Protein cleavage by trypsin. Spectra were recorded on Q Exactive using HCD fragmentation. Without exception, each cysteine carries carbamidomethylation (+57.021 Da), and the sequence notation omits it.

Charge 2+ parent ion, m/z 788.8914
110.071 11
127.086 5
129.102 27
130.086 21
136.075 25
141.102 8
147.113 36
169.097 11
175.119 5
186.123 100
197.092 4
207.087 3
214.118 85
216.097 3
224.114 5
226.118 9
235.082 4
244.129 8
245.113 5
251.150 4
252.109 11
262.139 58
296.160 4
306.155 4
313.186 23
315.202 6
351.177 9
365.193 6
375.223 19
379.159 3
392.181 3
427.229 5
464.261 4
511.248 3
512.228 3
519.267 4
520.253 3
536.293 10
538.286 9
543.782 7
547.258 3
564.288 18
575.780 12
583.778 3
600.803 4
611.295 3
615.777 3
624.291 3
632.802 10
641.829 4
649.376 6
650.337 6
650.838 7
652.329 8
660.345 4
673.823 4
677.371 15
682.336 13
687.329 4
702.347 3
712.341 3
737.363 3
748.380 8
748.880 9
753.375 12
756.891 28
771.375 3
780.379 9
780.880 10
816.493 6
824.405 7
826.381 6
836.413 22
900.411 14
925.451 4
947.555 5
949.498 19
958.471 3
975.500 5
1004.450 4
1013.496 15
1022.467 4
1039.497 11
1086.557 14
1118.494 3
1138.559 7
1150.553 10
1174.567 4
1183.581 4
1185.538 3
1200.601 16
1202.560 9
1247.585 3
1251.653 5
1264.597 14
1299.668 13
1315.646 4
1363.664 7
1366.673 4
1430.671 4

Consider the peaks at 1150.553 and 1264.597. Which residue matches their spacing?
For a gap of 114.044, the match is asparagine (N), with residue mass 114.043.

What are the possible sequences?
1. NVVNHLM[Oxidation]TNYLDK (firm)

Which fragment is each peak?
{"186.123": "a2", "214.118": "b2", "262.139": "y2", "147.113": "y1", "756.891": "p-CH4SO²⁺", "129.102": "y1-H2O", "136.075": "imm Y", "313.186": "b3", "836.413": "y7-CH4SO", "130.086": "y1-NH3", "375.223": "y3", "949.498": "y8-CH4SO", "564.288": "b5", "1200.601": "y10-CH4SO", "677.371": "b6", "1013.496": "y8", "900.411": "y7", "1086.557": "y9-CH4SO", "1264.597": "y10", "682.336": "y11²⁺", "1299.668": "y11-CH4SO", "575.780": "y9²⁺", "753.375": "y6", "110.071": "imm H", "252.109": "int(NH)", "1039.497": "b9", "632.802": "y10²⁺", "1150.553": "y9", "780.880": "p-NH3²⁺ 13C", "536.293": "a5", "538.286": "y4", "1202.560": "b10", "780.379": "p-NH3²⁺", "351.177": "int(VNH)", "244.129": "y2-H2O", "652.329": "y5", "543.782": "y9-CH4SO²⁺", "824.405": "b7", "1363.664": "y11", "1138.559": "b10-CH4SO", "650.838": "y11-CH4SO²⁺ 13C", "650.337": "y11-CH4SO²⁺", "365.193": "int(NHL)", "649.376": "a6", "1251.653": "b11-CH4SO", "427.229": "b4", "975.500": "b9-CH4SO", "245.113": "y2-NH3", "224.114": "int(NH-CO)", "673.823": "y11-NH3²⁺", "251.150": "int(HL)", "600.803": "y10-CH4SO²⁺", "1366.673": "b12-CH4SO", "660.345": "b6-NH3", "197.092": "b2-NH3", "1430.671": "b12", "464.261": "int(VNHL)", "925.451": "b8", "1315.646": "b11", "296.160": "b3-NH3", "1174.567": "a10", "1022.467": "b9-NH3", "547.258": "b5-NH3", "624.291": "y10-NH3²⁺", "216.097": "int(TN)", "511.248": "b9-H2O²⁺", "512.228": "int(NHLM[Oxidation])", "520.253": "b9²⁺", "379.159": "int(TNY)", "392.181": "int(YLD)", "1185.538": "b10-NH3"}

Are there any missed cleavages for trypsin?
The peptide contains none.

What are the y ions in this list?
y1, y2, y3, y4, y5, y6, y7, y8, y9, y10 and y11.

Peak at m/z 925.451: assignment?
mz=925.451; ion=b8; description=the first 8 residues (NVVNHLMT), charge 1+

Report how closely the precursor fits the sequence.
Using the theoretical m/z of 788.8930, one obtains an error of -2.1 ppm.